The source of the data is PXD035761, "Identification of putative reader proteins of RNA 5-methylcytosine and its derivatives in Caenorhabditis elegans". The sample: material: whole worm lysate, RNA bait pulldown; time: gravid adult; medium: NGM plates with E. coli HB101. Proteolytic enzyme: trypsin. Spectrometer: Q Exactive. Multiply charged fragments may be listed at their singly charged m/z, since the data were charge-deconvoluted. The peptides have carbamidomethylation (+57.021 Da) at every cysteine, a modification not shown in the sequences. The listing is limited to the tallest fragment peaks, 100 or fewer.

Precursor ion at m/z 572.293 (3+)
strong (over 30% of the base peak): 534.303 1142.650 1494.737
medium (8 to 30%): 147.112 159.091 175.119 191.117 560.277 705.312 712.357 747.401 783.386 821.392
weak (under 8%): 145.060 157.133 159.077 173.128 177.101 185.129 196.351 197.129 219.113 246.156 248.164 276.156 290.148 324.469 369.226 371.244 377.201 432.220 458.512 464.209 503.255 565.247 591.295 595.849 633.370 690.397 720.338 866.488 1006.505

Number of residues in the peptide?
A total of 15 residues.

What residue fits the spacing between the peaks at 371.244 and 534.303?
Gap of 163.059 observed, consistent with residue mass 163.063 for tyrosine (Y).

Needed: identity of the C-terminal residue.
K (lysine).

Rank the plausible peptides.
- RTLYVGGFTEDVTEK: firm, 99%

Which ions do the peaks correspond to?
m/z 534.303: b4
m/z 747.401: b7
m/z 147.112: y1
m/z 821.392: y7
m/z 690.397: b6
m/z 633.370: b5
m/z 720.338: y6
m/z 371.244: b3
m/z 377.201: y3
m/z 591.295: y5
m/z 276.156: y2